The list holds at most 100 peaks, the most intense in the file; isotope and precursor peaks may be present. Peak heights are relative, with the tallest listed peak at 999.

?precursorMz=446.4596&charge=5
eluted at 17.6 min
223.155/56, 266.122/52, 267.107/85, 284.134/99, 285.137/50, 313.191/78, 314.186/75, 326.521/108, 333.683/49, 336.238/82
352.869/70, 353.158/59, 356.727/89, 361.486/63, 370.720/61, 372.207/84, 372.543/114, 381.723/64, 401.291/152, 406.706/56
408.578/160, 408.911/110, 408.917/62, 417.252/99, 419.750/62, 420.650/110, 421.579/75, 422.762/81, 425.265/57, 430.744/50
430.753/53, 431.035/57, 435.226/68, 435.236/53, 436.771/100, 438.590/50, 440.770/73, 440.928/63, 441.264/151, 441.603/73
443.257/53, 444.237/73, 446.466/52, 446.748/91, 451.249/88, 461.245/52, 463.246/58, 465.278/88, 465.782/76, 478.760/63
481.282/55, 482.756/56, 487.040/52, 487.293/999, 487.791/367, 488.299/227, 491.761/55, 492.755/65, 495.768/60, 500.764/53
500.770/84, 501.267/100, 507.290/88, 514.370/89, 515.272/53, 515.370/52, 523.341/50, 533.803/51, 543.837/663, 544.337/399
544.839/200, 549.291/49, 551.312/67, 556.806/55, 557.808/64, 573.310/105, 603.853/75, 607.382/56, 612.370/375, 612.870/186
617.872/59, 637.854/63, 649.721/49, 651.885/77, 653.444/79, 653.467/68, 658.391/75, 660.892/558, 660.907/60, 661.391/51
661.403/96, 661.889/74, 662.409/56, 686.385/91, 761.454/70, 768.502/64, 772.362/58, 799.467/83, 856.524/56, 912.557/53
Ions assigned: y3 401.291; y4 514.370; y7++ 436.771; y8++ 487.293; y9++ 543.837; y10++ 612.370; y10+++ 408.578; y11++ 660.892; y11+++ 440.928; y18^5 420.650; b2 267.107; y5-NH3 653.444; y10-NH3++ 603.853; y11-H2O++ 651.885; SIPH internal 435.236; y10+++ M+1 408.911; y8++ M+1 487.791; y4 M+1 515.370; y9++ M+1 544.337; y9++ M+2 544.839; y10++ M+1 612.870; y11++ M+1 661.391; y11++ M+2 661.889
Interpretation: [Acetyl]-SHQGKKSIPHITSDRLLIR (0.90)
Theoretical neutral mass: 2227.2549 Da
Explained intensity: 48%
Backbone bonds with an ion: 9 of 18
Protein: Dihydropyrimidinase-related protein 1 (Crmp1, P97427)
Position in protein: 2-20
Organism: Mus musculus
Residues whose order the peaks leave open: Q3-I8, S13-R15, L17-R19

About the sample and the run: Source species: Mus musculus. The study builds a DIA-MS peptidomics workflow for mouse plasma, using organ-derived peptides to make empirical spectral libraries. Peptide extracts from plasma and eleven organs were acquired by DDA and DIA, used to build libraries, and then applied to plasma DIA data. Conditions of this sample: material: hippocampus; extract: endogenous peptide extract. Data were acquired on peptides that had not been treated with a protease. These spectra were measured on timsTOF HT.